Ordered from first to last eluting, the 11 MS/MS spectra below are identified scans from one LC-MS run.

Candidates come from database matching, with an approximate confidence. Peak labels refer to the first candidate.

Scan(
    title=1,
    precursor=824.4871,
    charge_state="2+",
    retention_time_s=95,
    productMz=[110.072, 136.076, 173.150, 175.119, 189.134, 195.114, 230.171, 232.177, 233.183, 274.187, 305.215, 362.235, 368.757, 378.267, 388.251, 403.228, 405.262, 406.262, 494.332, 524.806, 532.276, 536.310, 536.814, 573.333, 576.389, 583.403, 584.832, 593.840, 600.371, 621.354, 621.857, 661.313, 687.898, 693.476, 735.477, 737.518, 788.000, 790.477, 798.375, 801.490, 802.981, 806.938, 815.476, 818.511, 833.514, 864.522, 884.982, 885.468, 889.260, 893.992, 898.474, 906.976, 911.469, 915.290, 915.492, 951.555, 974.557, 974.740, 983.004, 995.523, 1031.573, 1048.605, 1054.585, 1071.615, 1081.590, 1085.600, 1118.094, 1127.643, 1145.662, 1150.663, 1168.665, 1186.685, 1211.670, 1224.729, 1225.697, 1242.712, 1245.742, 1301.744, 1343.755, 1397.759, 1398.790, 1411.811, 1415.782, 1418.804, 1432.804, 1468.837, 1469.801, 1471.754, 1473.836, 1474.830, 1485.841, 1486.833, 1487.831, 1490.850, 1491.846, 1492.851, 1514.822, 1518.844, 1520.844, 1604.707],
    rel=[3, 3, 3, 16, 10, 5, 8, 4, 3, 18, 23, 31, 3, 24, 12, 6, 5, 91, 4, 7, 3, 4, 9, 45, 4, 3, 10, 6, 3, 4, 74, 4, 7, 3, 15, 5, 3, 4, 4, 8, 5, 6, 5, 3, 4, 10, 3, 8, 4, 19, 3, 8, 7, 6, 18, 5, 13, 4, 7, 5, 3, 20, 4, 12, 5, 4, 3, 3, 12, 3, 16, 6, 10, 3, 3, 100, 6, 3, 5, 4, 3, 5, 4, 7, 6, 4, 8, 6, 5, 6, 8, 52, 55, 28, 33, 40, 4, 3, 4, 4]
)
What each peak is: 175.119 -> y1, 274.187 -> y2, 403.228 -> y3, 532.276 -> y4, 661.313 -> y5, 798.375 -> y6, 911.469 -> y7, 737.518 -> b1, 1245.742 -> b5, 687.898 -> b6^2, 1473.836 -> b7, 815.476 -> precursor-H2O^2, 110.072 -> imm H, 305.215 -> whole tag, 1474.830 -> b7+i
Best candidate: (+304.21)-K(+304.21)IHEEEVR - 0.90
Molecular formula: C60[13C]14H124N16[15N]4O21; Bond coverage: 7 of 7; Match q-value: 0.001; From protein: Glial fibrillary acidic protein (GFAP, P14136)

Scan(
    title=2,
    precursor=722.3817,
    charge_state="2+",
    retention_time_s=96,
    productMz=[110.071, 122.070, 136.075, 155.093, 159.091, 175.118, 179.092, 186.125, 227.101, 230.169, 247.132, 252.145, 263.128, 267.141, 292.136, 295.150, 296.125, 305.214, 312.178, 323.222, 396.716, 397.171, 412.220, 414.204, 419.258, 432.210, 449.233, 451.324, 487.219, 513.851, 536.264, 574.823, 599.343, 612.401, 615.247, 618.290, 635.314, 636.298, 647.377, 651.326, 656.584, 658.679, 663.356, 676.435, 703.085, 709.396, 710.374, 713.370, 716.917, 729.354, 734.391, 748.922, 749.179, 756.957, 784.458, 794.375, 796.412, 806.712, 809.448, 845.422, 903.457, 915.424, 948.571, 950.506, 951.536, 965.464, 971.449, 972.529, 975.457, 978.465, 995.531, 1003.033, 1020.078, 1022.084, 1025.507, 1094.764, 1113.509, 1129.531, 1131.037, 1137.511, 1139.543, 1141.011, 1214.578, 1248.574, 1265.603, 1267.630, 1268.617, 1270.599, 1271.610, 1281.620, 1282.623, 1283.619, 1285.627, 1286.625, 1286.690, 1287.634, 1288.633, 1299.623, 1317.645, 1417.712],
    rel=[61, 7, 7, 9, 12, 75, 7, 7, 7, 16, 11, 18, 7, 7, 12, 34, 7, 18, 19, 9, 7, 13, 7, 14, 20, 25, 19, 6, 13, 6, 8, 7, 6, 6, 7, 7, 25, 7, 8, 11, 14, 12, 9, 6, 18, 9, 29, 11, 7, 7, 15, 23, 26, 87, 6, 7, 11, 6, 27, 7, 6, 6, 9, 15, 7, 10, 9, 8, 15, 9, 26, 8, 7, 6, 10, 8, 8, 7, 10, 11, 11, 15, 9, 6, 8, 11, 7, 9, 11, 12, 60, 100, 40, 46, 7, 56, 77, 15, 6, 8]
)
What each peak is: 175.118 -> y1, 312.178 -> y2, 449.233 -> y3, 635.314 -> y4, 734.391 -> y5, 1025.507 -> y7, 419.258 -> b1, 710.374 -> b3, 809.448 -> b4, 995.531 -> b5, 295.150 -> y2-NH3, 432.210 -> y3-NH3, 618.290 -> y4-NH3, 845.422 -> y6-NH3, 713.370 -> precursor-H2O^2, 110.071 -> imm H, 136.075 -> imm Y, 159.091 -> imm W, 305.214 -> whole tag
Best candidate: (+304.21)-NYQVWHHR - 0.99
Molecular formula: C60[13C]7H95N19[15N]2O15; Bond coverage: 6 of 7; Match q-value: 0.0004; From protein: Protein farnesyltransferase/geranylgeranyltransferase type-1 subunit alpha (FNTA, P49354)

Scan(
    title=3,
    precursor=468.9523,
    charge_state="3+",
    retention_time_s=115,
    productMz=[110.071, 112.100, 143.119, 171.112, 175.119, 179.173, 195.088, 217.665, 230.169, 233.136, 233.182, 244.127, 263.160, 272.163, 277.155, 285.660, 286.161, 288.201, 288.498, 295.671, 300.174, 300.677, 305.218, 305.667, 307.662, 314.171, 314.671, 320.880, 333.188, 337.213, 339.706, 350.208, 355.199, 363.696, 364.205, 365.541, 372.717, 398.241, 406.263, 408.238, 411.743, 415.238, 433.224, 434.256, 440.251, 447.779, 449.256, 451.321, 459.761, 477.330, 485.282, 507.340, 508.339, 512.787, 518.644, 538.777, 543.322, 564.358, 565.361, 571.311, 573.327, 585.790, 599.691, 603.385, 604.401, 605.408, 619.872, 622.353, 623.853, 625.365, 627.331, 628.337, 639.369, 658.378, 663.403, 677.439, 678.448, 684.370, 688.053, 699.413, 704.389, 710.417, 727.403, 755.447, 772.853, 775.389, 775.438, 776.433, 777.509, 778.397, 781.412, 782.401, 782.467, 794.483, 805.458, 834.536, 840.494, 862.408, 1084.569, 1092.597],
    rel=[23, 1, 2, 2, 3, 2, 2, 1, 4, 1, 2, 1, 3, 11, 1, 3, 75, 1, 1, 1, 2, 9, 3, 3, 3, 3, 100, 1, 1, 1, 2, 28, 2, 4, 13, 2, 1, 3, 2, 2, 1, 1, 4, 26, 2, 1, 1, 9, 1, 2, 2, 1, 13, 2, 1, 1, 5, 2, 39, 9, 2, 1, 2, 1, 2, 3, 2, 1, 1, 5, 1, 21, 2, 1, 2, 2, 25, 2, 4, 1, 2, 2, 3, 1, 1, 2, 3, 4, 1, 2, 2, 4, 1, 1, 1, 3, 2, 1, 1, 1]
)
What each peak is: 451.321 -> y1, 508.339 -> y2, 565.361 -> y3, 678.448 -> y4, 777.509 -> y5, 834.536 -> y6, 434.256 -> b1, 571.311 -> b2, 286.161 -> b2^2, 628.337 -> b3, 314.671 -> b3^2, 727.403 -> b4, 364.205 -> b4^2, 840.494 -> b5, 449.256 -> b6^2, 277.155 -> b2-H2O^2, 305.667 -> b3-H2O^2, 355.199 -> b4-H2O^2, 411.743 -> b5-H2O^2, 440.251 -> b6-H2O^2, 406.263 -> a1, 543.322 -> a2, 699.413 -> a4, 143.119 -> internal LG-CO, 171.112 -> internal LG, 195.088 -> internal HG, 110.071 -> imm H
Best candidate: (+304.21)-EHGVLGGK(+304.21) - 0.99
Molecular formula: C50[13C]14H107N13[15N]4O17; Bond coverage: 7 of 7; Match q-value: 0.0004; From protein: Putative hydrolase DDAH2 (DDAH2, O95865)

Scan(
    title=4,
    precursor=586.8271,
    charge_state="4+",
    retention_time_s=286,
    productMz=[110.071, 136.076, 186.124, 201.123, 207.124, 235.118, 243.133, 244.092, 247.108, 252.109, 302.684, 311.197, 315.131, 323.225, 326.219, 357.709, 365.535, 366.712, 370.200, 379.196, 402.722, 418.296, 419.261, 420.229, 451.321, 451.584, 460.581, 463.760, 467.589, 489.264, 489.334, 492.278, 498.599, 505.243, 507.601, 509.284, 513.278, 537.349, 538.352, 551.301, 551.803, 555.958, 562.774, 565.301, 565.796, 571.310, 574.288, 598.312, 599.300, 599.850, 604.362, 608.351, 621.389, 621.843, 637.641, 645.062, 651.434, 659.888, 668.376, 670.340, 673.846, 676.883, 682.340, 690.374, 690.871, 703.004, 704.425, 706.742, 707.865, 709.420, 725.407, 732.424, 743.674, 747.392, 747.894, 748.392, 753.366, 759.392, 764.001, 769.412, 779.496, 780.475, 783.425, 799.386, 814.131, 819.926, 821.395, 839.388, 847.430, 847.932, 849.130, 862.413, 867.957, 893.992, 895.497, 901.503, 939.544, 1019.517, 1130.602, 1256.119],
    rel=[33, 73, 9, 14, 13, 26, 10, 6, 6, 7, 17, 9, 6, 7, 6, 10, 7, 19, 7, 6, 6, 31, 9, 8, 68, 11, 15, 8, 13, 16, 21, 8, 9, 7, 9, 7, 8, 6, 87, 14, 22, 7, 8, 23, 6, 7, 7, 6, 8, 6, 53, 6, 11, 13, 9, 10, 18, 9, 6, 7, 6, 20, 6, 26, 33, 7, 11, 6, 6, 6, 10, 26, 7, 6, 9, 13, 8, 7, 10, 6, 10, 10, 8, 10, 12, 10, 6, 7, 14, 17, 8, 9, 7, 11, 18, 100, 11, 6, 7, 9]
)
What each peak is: 451.321 -> y1, 538.352 -> y2, 651.434 -> y3, 326.219 -> y3^2, 780.475 -> y4, 551.803 -> y7^2, 608.351 -> y8^2, 676.883 -> y9^2, 451.584 -> y9^3, 725.407 -> y10^2, 418.296 -> b1, 489.334 -> b2, 604.362 -> b3, 732.424 -> b4, 895.497 -> b5, 565.301 -> b7^2, 621.843 -> b8^2, 690.374 -> b9^2, 460.581 -> b9^3, 747.392 -> b10^2, 498.599 -> b10^3, 847.430 -> b12^2, 599.850 -> y8-NH3^2, 668.376 -> y9-NH3^2, 704.425 -> a4, 201.123 -> internal LS, 207.124 -> internal PH-CO, 235.118 -> internal PH, 243.133 -> internal EL, 244.092 -> internal DQ, 252.109 -> internal HN, 315.131 -> internal ADQ, 599.300 -> internal PHLHN, 670.340 -> internal PHLHNA, 110.071 -> imm H, 136.076 -> imm Y, 690.871 -> b9^2+i, 747.894 -> b10^2+i, 748.392 -> b10^2+2i, 847.932 -> b12^2+i
Best candidate: (+304.21)-LADQYPHLHNAELSK(+304.21) - 0.99
Molecular formula: C93[13C]14H168N24[15N]4O30; Bond coverage: 14 of 14; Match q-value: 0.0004

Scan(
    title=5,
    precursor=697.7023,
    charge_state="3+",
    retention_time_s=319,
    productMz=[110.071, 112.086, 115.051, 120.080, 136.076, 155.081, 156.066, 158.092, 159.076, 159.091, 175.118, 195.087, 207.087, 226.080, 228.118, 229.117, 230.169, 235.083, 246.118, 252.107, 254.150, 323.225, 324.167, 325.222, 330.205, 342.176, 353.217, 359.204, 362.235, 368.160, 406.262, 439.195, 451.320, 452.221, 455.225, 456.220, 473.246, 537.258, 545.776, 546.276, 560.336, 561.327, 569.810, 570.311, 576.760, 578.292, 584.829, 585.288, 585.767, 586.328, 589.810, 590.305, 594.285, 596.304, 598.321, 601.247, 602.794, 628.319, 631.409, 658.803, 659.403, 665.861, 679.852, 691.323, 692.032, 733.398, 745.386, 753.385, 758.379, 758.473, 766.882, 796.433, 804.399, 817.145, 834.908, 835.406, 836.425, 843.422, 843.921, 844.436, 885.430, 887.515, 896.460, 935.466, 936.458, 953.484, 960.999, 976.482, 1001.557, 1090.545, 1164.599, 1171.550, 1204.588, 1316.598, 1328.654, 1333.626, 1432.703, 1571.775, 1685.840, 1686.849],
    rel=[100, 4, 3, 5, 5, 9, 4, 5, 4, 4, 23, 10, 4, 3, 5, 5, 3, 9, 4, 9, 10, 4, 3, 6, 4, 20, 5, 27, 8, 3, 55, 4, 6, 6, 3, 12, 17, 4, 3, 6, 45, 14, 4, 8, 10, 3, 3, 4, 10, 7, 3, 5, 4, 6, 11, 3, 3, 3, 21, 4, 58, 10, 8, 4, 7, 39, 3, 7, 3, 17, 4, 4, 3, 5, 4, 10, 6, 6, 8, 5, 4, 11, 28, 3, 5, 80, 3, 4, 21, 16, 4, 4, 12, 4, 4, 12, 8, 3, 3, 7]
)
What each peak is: 175.118 -> y1, 359.204 -> y3, 473.246 -> y4, 586.328 -> y5, 733.398 -> y6, 896.460 -> y7, 953.484 -> y8, 1090.545 -> y9, 545.776 -> y9^2, 1204.588 -> y10, 602.794 -> y10^2, 1333.626 -> y11, 1432.703 -> y12, 1685.840 -> y15, 843.422 -> y15^2, 406.262 -> b1, 560.336 -> b3, 659.403 -> b4, 758.473 -> b5, 887.515 -> b6, 1001.557 -> b7, 569.810 -> b8^2, 598.321 -> b9^2, 679.852 -> b10^2, 753.385 -> b11^2, 158.092 -> y1-NH3, 342.176 -> y3-NH3, 456.220 -> y4-NH3, 228.118 -> y4-H2O^2, 935.466 -> y8-H2O, 936.458 -> y8-NH3, 537.258 -> y9-NH3^2, 594.285 -> y10-NH3^2, 1316.598 -> y11-NH3, 658.803 -> y11-NH3^2, 1571.775 -> y14-NH3, 834.908 -> y15-NH3^2, 589.810 -> b9-NH3^2, 631.409 -> a4, 692.032 -> precursor-NH3^3, 155.081 -> internal PG, 195.087 -> internal HG, 229.117 -> internal VE, 252.107 -> internal NH, 254.150 -> internal PGV, 353.217 -> internal PGVV, 368.160 -> internal GYF, 596.304 -> internal PGVVEN, 110.071 -> imm H, 112.086 -> imm R-NH3, 120.080 -> imm F, 136.076 -> imm Y, 843.921 -> y15^2+i
Best candidate: (+304.21)-TPGVVENHGYFLNPSR - 0.99
Molecular formula: C88[13C]7H144N24[15N]2O27; Bond coverage: 13 of 15; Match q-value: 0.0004; From protein: Ubiquitin conjugation factor E4 A (UBE4A, Q14139)

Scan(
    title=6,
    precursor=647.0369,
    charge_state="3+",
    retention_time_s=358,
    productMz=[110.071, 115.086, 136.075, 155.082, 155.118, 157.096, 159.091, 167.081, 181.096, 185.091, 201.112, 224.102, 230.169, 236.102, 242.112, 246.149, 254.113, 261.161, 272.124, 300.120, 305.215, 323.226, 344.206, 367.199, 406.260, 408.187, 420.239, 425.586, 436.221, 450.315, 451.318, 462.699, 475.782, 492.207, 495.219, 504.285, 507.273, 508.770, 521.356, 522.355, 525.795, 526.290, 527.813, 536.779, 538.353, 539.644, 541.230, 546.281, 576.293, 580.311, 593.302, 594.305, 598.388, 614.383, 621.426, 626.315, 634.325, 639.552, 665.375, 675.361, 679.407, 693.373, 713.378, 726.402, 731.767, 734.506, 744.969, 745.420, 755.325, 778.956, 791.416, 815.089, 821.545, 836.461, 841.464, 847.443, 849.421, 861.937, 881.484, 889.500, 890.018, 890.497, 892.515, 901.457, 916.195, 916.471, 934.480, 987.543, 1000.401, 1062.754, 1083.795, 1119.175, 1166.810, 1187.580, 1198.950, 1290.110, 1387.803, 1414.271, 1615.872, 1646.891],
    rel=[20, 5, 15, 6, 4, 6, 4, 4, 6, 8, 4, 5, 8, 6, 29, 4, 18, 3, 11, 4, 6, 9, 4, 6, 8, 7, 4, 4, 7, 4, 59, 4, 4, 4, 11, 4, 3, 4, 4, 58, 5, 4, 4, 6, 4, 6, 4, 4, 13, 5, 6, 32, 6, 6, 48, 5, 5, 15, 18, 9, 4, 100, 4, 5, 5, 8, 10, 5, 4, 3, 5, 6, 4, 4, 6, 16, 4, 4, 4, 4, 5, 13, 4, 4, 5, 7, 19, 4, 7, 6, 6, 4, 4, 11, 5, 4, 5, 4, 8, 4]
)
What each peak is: 451.318 -> y1, 522.355 -> y2, 621.426 -> y3, 734.506 -> y4, 821.545 -> y5, 420.239 -> b1, 507.273 -> b2, 594.305 -> b3, 693.373 -> b4, 847.443 -> b6, 934.480 -> b7, 576.293 -> b3-H2O, 675.361 -> b4-H2O, 916.471 -> b7-H2O, 1187.580 -> b10-H2O, 665.375 -> a4, 155.082 -> internal PG, 157.096 -> internal SP-CO, 167.081 -> internal SP-H2O, 185.091 -> internal SP, 224.102 -> internal PGS-H2O, 242.112 -> internal PGS, 254.113 -> internal SPS-H2O, 272.124 -> internal SPS, 305.215 -> whole tag
Best candidate: (+304.21)-DSSVPGSPSSIVAK(+304.21) - 0.99
Molecular formula: C72[13C]14H145N17[15N]4O28; Bond coverage: 11 of 13; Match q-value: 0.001; From protein: Dematin (DMTN, Q08495)

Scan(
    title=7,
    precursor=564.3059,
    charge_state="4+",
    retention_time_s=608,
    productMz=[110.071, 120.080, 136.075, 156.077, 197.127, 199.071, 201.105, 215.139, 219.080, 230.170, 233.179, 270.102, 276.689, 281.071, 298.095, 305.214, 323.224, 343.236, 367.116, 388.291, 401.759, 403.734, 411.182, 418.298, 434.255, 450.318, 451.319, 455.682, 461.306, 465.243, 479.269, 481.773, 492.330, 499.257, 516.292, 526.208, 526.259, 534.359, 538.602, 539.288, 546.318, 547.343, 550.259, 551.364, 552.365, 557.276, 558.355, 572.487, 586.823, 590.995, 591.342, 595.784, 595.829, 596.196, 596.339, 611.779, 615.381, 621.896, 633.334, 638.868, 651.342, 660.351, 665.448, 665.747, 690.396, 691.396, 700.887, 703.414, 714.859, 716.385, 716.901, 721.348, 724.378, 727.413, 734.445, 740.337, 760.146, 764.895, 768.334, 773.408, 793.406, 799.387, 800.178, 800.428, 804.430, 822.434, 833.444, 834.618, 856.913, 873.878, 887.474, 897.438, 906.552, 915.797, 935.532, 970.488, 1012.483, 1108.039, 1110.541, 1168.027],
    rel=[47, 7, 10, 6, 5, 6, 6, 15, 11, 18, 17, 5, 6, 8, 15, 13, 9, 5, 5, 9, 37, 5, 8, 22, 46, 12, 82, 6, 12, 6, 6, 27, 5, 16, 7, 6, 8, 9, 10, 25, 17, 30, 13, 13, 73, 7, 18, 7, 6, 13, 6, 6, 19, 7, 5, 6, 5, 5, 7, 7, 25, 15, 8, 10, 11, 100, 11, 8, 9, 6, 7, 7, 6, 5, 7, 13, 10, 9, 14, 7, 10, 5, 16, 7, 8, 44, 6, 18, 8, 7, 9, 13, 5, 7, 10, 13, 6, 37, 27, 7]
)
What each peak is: 451.319 -> y1, 552.365 -> y2, 276.689 -> y2^2, 665.448 -> y3, 401.759 -> y4^2, 481.773 -> y5^2, 539.288 -> y6^2, 595.829 -> y7^2, 660.351 -> y8^2, 418.298 -> b1, 691.396 -> b4, 822.434 -> b5, 534.359 -> y2-H2O, 586.823 -> y7-H2O^2, 651.342 -> y8-H2O^2, 773.408 -> y10-H2O^2, 558.355 -> b3-H2O, 804.430 -> b5-H2O, 197.127 -> internal IT-H2O, 215.139 -> internal IT, 270.102 -> internal C(+57.02)H-CO, 298.095 -> internal C(+57.02)H, 411.182 -> internal C(+57.02)HI, 526.208 -> internal LDC(+57.02)H, 110.071 -> imm H, 305.214 -> whole tag
Best candidate: (+304.21)-IGTDMLELDC(+57.02)HITK(+304.21) - 0.99
Molecular formula: C85[13C]14H166N20[15N]4O30S2; Bond coverage: 11 of 13; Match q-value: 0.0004; From protein: Lysophospholipase D GDPD1 (GDPD1, Q8N9F7)

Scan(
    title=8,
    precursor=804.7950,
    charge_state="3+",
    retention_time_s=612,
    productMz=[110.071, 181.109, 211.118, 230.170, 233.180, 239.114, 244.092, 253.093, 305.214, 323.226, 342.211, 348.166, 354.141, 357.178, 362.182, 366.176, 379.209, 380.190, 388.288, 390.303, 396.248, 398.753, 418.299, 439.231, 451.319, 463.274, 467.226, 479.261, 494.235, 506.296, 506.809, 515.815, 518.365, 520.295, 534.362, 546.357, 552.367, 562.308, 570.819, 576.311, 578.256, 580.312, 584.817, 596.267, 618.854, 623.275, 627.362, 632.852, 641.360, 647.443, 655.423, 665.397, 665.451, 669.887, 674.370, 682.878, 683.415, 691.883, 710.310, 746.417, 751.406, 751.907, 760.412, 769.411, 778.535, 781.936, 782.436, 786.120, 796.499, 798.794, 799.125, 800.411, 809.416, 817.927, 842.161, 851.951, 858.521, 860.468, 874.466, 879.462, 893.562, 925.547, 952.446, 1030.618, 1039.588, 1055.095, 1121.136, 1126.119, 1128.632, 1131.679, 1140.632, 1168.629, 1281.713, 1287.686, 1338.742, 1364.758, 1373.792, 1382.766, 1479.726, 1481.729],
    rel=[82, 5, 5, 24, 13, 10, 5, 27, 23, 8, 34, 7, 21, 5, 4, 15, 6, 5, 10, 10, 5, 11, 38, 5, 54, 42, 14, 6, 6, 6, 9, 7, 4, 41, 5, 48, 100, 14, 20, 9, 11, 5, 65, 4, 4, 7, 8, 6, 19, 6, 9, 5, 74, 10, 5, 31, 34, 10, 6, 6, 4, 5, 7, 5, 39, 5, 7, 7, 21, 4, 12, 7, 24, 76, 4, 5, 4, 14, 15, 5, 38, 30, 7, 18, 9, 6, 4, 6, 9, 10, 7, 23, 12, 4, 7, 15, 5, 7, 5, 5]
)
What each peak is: 451.319 -> y1, 552.367 -> y2, 665.451 -> y3, 778.535 -> y4, 893.562 -> y5, 1030.618 -> y6, 515.815 -> y6^2, 1373.792 -> y9, 418.299 -> b1, 546.357 -> b2, 683.415 -> b3, 342.211 -> b3^2, 796.499 -> b4, 398.753 -> b4^2, 925.547 -> b5, 463.274 -> b5^2, 1039.588 -> b6, 520.295 -> b6^2, 1168.629 -> b7, 584.817 -> b7^2, 1281.713 -> b8, 641.360 -> b8^2, 1382.766 -> b9, 691.883 -> b9^2, 760.412 -> b10^2, 817.927 -> b11^2, 874.466 -> b12^2, 534.362 -> y2-H2O, 647.443 -> y3-H2O, 506.809 -> y6-H2O^2, 632.852 -> b8-NH3^2, 1364.758 -> b9-H2O, 682.878 -> b9-H2O^2, 751.406 -> b10-H2O^2, 751.907 -> b10-NH3^2, 809.416 -> b11-NH3^2, 390.303 -> a1, 518.365 -> a2, 655.423 -> a3, 1140.632 -> a7, 798.794 -> precursor-H2O^3, 799.125 -> precursor-NH3^3, 211.118 -> internal TH-CO, 239.114 -> internal TH, 244.092 -> internal EN, 253.093 -> internal HD, 354.141 -> internal THD, 357.178 -> internal LEN, 362.182 -> internal HLE-H2O, 366.176 -> internal HDI, 379.209 -> internal QHL, 380.190 -> internal HLE, 467.226 -> internal LTHD, 479.261 -> internal HDII, 494.235 -> internal HLEN, 110.071 -> imm H, 305.214 -> whole tag
Best candidate: (+304.21)-LQHLENELTHDIITK(+304.21) - 0.99
Molecular formula: C95[13C]14H180N24[15N]4O32; Bond coverage: 14 of 14; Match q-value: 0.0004; From protein: Alpha-1-antitrypsin (SERPINA1, P01009)

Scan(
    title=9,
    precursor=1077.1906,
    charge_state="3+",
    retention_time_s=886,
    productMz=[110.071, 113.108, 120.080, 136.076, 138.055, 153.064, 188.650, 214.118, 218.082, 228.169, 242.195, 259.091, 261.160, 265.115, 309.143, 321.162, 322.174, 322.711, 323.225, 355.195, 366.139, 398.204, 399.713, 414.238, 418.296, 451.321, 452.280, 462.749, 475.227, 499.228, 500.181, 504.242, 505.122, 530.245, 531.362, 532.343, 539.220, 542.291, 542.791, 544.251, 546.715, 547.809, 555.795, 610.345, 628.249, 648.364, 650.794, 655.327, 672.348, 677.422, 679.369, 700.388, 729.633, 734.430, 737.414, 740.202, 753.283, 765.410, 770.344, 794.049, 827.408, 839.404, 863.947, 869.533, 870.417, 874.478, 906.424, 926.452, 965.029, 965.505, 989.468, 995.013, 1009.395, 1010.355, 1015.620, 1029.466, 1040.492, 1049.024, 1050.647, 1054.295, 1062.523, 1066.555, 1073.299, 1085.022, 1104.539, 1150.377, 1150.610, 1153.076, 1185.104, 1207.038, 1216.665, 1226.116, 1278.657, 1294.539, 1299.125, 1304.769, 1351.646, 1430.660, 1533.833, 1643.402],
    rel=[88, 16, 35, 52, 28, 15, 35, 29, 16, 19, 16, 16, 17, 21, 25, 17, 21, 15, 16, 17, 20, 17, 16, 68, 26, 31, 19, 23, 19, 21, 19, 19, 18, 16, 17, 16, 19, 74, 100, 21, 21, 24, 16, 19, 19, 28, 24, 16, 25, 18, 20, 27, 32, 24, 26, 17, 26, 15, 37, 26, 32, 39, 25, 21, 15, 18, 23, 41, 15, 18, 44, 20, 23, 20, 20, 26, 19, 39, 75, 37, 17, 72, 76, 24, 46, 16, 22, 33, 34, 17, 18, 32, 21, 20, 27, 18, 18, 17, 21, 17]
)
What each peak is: 451.321 -> y1, 677.422 -> y3, 734.430 -> y4, 965.505 -> y6, 532.343 -> b2, 679.369 -> b3, 839.404 -> b4, 1062.523 -> b6-H2O, 120.080 -> imm F
Best candidate: (+304.21)-QVM(+15.99)C(+57.02)LQDFFGDDDIFIAC(+57.02)GPEK(+304.21) - 0.90
Molecular formula: C130[13C]14H219N29[15N]4O44S3; Bond coverage: 7 of 21; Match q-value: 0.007; From protein: Serine/threonine-protein kinase DCLK1 (DCLK1, O15075)

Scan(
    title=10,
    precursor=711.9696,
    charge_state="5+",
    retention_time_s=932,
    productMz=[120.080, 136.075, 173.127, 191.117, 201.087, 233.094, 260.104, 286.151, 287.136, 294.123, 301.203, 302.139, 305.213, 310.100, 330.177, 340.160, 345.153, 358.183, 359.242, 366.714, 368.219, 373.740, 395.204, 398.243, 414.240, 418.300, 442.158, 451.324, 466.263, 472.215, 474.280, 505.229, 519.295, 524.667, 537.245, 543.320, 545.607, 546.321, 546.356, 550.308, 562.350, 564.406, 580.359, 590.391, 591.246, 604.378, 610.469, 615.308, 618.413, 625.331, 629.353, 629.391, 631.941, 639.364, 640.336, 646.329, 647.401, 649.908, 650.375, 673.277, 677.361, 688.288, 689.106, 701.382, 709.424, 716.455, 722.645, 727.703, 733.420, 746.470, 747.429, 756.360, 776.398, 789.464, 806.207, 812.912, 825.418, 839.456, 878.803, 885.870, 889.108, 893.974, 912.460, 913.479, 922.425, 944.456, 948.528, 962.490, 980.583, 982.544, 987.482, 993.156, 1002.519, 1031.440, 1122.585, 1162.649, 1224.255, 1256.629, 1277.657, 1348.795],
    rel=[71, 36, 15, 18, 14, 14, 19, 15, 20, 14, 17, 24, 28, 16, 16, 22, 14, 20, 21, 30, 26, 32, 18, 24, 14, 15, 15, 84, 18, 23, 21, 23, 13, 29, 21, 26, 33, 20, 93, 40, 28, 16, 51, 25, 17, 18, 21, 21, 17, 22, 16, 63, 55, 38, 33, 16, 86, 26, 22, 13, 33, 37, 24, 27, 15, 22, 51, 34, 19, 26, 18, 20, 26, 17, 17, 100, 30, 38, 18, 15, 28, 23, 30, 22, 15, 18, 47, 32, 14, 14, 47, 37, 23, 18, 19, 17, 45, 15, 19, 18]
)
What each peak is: 451.324 -> y1, 580.359 -> y2, 839.456 -> y4, 1002.519 -> y5, 546.356 -> b3, 647.401 -> b4, 746.470 -> b5, 948.528 -> b7, 562.350 -> y2-H2O, 629.391 -> b4-H2O, 287.136 -> internal ASQ, 505.229 -> internal DIFE, 120.080 -> imm F, 136.075 -> imm Y, 305.213 -> whole tag
Best candidate: (+304.21)-AGLTVSDVDIFEINEAFASQAAYC(+57.02)VEK(+304.21) - 0.90
Molecular formula: C146[13C]14H249N33[15N]4O51S; Bond coverage: 8 of 26; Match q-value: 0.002; From protein: 3-ketoacyl-CoA thiolase, peroxisomal (ACAA1, P09110)

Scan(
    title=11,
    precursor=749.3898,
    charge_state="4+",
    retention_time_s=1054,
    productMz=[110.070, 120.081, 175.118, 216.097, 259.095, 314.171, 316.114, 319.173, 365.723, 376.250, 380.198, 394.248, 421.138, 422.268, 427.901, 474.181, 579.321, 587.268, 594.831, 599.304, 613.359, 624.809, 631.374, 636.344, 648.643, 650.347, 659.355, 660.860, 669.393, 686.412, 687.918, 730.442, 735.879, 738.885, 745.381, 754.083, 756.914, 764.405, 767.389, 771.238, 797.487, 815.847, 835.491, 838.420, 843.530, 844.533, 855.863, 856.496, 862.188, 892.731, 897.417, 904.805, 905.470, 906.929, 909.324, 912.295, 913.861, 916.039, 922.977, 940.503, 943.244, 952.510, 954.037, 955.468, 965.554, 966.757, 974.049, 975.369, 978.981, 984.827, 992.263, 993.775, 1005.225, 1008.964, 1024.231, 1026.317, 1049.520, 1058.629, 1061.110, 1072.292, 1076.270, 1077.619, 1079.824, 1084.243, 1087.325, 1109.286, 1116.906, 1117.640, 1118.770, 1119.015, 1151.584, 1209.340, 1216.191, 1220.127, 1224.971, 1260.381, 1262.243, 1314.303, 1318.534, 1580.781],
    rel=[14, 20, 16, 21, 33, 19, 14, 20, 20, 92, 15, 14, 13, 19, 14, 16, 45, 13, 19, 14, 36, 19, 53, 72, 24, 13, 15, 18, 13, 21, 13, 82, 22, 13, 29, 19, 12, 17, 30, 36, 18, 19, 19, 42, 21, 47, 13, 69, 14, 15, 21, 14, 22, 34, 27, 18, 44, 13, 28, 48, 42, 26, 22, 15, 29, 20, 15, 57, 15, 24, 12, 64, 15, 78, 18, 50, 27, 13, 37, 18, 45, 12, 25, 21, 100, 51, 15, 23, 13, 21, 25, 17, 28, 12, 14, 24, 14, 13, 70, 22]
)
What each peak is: 175.118 -> y1, 319.173 -> y3, 579.321 -> y5, 636.344 -> y6, 767.389 -> y7, 838.420 -> y8, 1151.584 -> y11, 376.250 -> b1, 631.374 -> b4, 730.442 -> b5, 843.530 -> b6, 1058.629 -> b8, 613.359 -> b4-H2O, 314.171 -> internal ELA, 316.114 -> internal EGE, 474.181 -> internal SQEE, 120.081 -> imm F
Best candidate: (+304.21)-APGTVLSQEEVEGELAELAMGFLGSR - 0.90
Molecular formula: C124[13C]7H213N31[15N]2O44S; Bond coverage: 12 of 25; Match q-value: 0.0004; From protein: Protein phosphatase 1F (PPM1F, P49593)

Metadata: The specimen is from Homo sapiens. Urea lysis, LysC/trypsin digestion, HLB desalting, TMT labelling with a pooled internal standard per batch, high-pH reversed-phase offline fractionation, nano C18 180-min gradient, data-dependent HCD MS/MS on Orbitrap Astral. Sample conditions: run type: fraction series; material: spinal cord tissue; extract: high-pH reversed-phase peptide fraction; fraction: 86. The digesting enzyme was trypsin. Data were collected with HCD fragmentation on Orbitrap Astral.